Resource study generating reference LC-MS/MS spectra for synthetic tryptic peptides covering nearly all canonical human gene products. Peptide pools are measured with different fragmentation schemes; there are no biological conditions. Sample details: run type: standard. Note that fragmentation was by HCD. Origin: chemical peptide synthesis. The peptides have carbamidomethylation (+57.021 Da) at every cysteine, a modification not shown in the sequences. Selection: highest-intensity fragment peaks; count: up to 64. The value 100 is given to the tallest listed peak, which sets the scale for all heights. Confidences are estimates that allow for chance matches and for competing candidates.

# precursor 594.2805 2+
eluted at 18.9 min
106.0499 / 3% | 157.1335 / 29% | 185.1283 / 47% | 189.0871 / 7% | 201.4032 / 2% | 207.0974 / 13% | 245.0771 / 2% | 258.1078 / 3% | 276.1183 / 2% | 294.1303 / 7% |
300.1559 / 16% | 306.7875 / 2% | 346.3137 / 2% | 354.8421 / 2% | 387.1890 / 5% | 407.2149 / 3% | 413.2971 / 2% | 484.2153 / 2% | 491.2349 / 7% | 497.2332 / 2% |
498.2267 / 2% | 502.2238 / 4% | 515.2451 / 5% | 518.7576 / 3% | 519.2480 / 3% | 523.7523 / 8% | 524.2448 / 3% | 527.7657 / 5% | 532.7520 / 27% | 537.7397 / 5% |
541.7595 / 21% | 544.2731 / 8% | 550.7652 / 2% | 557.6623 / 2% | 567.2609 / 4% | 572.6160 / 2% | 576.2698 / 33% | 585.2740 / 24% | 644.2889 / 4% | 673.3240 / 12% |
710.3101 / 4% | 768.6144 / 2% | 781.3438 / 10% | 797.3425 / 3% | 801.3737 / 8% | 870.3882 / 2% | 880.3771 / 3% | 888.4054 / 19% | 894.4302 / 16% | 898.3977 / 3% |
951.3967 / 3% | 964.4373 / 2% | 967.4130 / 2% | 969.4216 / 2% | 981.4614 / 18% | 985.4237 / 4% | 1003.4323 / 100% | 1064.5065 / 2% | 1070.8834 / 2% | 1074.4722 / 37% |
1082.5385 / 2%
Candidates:
#1 IADSQEHISTS [99%]
Modifications: none
Monoisotopic mass: 1186.5466 Da
Matched intensity: 80%
Bonds covered: 10 of 10
Neutral mass: 1186.546 Da
Residues the ladder does not order: none
Annotation:
106.0499 / 3% <y1> | 157.1335 / 29% <a2> | 185.1283 / 47% <b2> | 189.0871 / 7% <y2-H2O> | 201.4032 / 2% <none> | 207.0974 / 13% <y2> | 245.0771 / 2% <none> | 258.1078 / 3% <int(QE)> | 276.1183 / 2% <y3-H2O> | 294.1303 / 7% <y3> |
300.1559 / 16% <b3> | 306.7875 / 2% <none> | 346.3137 / 2% <none> | 354.8421 / 2% <none> | 387.1890 / 5% <b4> | 407.2149 / 3% <y4> | 413.2971 / 2% <none> | 484.2153 / 2% <none> | 491.2349 / 7% <b9^2+> | 497.2332 / 2% <b5-H2O> |
498.2267 / 2% <none> | 502.2238 / 4% <y9^2+> | 515.2451 / 5% <b5> | 518.7576 / 3% <none> | 519.2480 / 3% <none> | 523.7523 / 8% <none> | 524.2448 / 3% <none> | 527.7657 / 5% <none> | 532.7520 / 27% <b10-H2O^2+> | 537.7397 / 5% <y10^2+> |
541.7595 / 21% <b10^2+> | 544.2731 / 8% <y5> | 550.7652 / 2% <none> | 557.6623 / 2% <none> | 567.2609 / 4% <none> | 572.6160 / 2% <none> | 576.2698 / 33% <none> | 585.2740 / 24% <p-H2O^2+> | 644.2889 / 4% <b6> | 673.3240 / 12% <none> |
710.3101 / 4% <none> | 768.6144 / 2% <none> | 781.3438 / 10% <b7> | 797.3425 / 3% <none> | 801.3737 / 8% <y7> | 870.3882 / 2% <y8-H2O> | 880.3771 / 3% <none> | 888.4054 / 19% <y8> | 894.4302 / 16% <b8> | 898.3977 / 3% <none> |
951.3967 / 3% <none> | 964.4373 / 2% <b9-NH3> | 967.4130 / 2% <none> | 969.4216 / 2% <none> | 981.4614 / 18% <b9> | 985.4237 / 4% <y9-H2O> | 1003.4323 / 100% <y9> | 1064.5065 / 2% <b10-H2O> | 1070.8834 / 2% <none> | 1074.4722 / 37% <y10> |
1082.5385 / 2% <none>